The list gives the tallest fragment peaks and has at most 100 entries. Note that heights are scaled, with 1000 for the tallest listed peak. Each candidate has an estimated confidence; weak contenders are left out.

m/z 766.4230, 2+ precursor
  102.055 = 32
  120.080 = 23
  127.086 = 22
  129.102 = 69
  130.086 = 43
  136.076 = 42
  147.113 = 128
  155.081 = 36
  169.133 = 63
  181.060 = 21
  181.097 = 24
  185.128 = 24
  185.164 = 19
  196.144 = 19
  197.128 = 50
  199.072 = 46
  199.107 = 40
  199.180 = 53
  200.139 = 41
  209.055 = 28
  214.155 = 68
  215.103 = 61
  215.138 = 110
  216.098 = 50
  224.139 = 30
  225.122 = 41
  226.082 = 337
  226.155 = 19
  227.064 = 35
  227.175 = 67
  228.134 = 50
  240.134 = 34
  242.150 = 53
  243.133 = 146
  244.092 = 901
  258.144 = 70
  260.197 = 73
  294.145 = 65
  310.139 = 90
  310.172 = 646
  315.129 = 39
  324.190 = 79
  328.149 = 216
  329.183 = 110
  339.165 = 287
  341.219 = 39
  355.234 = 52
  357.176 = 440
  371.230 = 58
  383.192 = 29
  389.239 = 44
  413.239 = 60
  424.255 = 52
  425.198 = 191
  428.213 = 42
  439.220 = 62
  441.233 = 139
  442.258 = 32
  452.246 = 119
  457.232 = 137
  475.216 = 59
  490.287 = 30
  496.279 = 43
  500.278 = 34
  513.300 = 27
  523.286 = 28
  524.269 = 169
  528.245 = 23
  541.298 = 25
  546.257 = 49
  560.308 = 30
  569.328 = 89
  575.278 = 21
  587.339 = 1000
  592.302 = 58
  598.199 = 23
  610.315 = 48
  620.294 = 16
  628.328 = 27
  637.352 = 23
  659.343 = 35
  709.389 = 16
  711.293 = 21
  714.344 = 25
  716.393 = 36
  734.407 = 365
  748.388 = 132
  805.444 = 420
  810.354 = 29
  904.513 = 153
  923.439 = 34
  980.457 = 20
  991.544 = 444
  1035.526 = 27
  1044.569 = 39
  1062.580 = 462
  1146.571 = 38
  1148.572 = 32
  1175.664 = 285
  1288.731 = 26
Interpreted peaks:
147.11,y1 +K
260.20,y2 +I
389.24,y3 +E
490.29,y4 +T
587.34,y5 +P
734.41,y6 +F
805.44,y7 +A
904.51,y8 +V
991.54,y9 +S
496.28,y9++
1062.58,y10 +A
1175.66,y11 +L
244.09,b2 +EN
357.18,b3 +I
541.30,b5 +LA
628.33,b6 +S
129.10,y1-H2O
130.09,y1-NH3
371.23,y3-H2O
569.33,y5-H2O
716.39,y6-H2O
1044.57,y10-H2O
226.08,b2-H2O
227.06,b2-NH3
339.17,b3-H2O
452.25,b4-H2O
523.29,b5-H2O
524.27,b5-NH3
610.32,b6-H2O
709.39,b7-H2O
102.06,a1
216.10,a2
329.18,a3
513.30,a5
181.10,int PT-H2O
185.13,int LA
199.11,int PT
199.18,int IL-CO
200.14,int NI-CO
215.14,int EI-CO
225.12,int EI-H2O
227.18,int IL
228.13,int NI
240.13,int ASV-H2O
243.13,int EI
258.14,int ASV
310.14,int PTE-H2O
328.15,int PTE
341.22,int NIL
441.23,int PTEI
475.22,int FPTE
120.08,Imm-F
Interpretation: ENILASVAFPTEIK [99%]
Mods: none | Chemical formula: C70H114N16O22 | Cleavages seen: 12 of 13 | Observed mass: 1530.831 Da | Residues the ladder does not order: E1-N2

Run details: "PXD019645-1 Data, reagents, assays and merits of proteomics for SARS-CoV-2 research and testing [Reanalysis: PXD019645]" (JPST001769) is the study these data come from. The proteins were cleaved with trypsin. The instrument was Orbitrap Fusion Lumos.